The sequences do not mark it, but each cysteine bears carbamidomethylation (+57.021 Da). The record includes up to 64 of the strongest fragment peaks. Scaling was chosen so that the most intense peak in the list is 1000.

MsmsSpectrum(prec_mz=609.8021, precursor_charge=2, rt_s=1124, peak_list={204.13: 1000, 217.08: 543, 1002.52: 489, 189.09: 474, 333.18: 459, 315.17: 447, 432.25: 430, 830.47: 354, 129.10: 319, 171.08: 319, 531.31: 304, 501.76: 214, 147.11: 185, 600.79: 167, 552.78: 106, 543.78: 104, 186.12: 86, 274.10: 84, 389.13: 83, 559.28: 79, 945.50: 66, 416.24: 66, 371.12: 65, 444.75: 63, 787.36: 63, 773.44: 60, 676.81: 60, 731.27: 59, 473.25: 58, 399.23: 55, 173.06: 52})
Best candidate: TDGDGK(+114.04)VVEGK
Assignment confidence: 0.99
Alternatives: none found
Modifications: a diglycine remnant of ubiquitin on K6
Share of listed intensity explained: 89%
Bonds covered: 10 of 10
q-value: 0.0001
Source protein: Cytohesin-4 (Cyth4, Q80YW0)
Protein positions: 339-349
Species: Mus musculus
Precursor neutral mass: 1217.590 Da
Residues the ladder does not order: none
Peak identities: 147.11 is y1, 204.13 is y2, 333.18 is y3, 432.25 is y4, 531.31 is y5, 773.44 is y6, 830.47 is y7, 945.50 is y8, 473.25 is y8(2+), 1002.52 is y9, 501.76 is y9(2+), 559.28 is y10(2+), 217.08 is b2, 274.10 is b3, 389.13 is b4, 787.36 is b7, 129.10 is y1-H2O, 186.12 is y2-H2O, 315.17 is y3-H2O, 371.12 is b4-H2O, 189.09 is a2, 600.79 is p-H2O(2+), 173.06 is DG internal, 399.23 is GK(+114.04)V internal

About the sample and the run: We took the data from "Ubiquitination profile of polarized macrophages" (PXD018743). Sample: Mus musculus. Sample details: material: macrophages; treatment: lipopolysaccharide; extract: K-ε-GG ubiquitin remnant peptide enrichment. Proteins were subjected to digestion with trypsin. Fragmentation: HCD; instrument: Q Exactive.